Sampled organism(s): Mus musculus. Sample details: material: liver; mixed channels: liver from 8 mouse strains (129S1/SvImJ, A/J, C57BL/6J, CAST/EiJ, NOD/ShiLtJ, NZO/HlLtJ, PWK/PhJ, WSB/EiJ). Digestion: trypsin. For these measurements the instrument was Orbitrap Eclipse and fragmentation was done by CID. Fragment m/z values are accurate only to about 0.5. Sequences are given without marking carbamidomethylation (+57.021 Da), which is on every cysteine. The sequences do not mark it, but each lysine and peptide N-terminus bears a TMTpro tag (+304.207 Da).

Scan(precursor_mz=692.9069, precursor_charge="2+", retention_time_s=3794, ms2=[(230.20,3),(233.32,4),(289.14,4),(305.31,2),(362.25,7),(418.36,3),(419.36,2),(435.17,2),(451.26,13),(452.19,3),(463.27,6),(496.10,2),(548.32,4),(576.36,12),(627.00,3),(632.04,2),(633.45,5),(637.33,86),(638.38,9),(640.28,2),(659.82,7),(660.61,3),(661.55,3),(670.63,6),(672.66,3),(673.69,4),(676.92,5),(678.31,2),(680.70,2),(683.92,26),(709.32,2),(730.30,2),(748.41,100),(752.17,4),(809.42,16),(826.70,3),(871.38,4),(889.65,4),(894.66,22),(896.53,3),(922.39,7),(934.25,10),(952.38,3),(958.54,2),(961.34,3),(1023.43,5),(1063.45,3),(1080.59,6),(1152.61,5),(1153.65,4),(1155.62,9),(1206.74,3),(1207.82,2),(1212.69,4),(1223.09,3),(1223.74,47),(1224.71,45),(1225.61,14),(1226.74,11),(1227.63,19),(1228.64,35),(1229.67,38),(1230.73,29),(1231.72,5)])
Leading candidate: GTIGDWK, probability 99%
Molecular formula: C51[13C]14H103N11[15N]4O17; Monoisotopic mass: 1383.8007 Da; Matched intensity: 41%; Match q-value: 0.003
Assignments: y1 +K at 451.26; y2 +W at 637.33; y4 +GD at 809.42; b1 +G at 362.25; b2 +T at 463.27; b3 +I at 576.36; b4 +G at 633.45; b5 +D at 748.41; b5-H2O at 730.30; a2 at 435.17; a3 at 548.32; p-H2O^2 at 683.92; y1 13C at 452.19; y2 13C at 638.38